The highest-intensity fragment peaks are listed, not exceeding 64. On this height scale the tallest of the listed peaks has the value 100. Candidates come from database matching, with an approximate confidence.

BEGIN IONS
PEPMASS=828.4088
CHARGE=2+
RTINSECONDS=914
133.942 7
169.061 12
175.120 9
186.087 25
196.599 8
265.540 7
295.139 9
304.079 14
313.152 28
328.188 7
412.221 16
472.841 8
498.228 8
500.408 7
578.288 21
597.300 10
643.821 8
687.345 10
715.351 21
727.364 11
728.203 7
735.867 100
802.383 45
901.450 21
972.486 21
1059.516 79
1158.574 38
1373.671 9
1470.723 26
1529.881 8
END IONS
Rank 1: GQPSQVSAVSHGSATSR
Confidence: 0.75
Alternatives: GQPSQVSAVSHGSSTAR - 0.15
The fragments do not clearly separate these candidates.
Observed mass: 1654.803 Da
Labelled peaks for the leading candidate: 169.061 (b_2-17), 175.120 (y_1), 186.087 (b_2), 295.139 (QPS-18 internal), 313.152 (QPS internal), 412.221 (PSQV internal), 498.228 (b_5), 578.288 (y_6), 597.300 (b_6), 643.821 (y_13^2), 687.345 (y_14^2), 715.351 (y_7), 727.364 (y_15-17^2), 735.867 (y_15^2), 802.383 (y_8), 901.450 (y_9), 972.486 (y_10), 1059.516 (y_11), 1158.574 (y_12), 1373.671 (y_14), 1470.723 (y_15)

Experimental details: Sample species: Maribacter sp. MAR_2009_72. The protease used was trypsin. Instrument and fragmentation method: Q Exactive HF, HCD.